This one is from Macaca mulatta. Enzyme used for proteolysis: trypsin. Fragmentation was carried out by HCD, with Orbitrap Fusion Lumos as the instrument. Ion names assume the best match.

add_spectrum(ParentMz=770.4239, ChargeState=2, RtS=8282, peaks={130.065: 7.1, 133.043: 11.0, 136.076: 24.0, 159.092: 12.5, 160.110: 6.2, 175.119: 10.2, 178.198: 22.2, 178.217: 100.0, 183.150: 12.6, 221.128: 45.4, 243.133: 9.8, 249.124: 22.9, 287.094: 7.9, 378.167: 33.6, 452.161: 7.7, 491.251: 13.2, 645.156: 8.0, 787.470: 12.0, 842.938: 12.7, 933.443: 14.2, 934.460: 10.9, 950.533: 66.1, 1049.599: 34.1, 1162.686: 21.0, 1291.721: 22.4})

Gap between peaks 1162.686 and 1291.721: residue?
Here the gap is 129.035, a match for glutamate (E) with its residue mass of 129.043.

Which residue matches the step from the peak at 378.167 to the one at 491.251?
Gap 113.084: leucine or isoleucine (L/I), residue mass 113.084.

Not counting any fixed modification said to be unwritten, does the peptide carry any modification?
Nope.

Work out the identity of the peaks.
mz,ion
175.119,y1
787.470,y6
950.533,y7
1049.599,y8
1162.686,y9
1291.721,y10
249.124,b2
378.167,b3
491.251,b4
221.128,a2
243.133,internal EL
136.076,imm. Y

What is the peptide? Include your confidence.
TFELVYEELLKR
Certainty: 0.99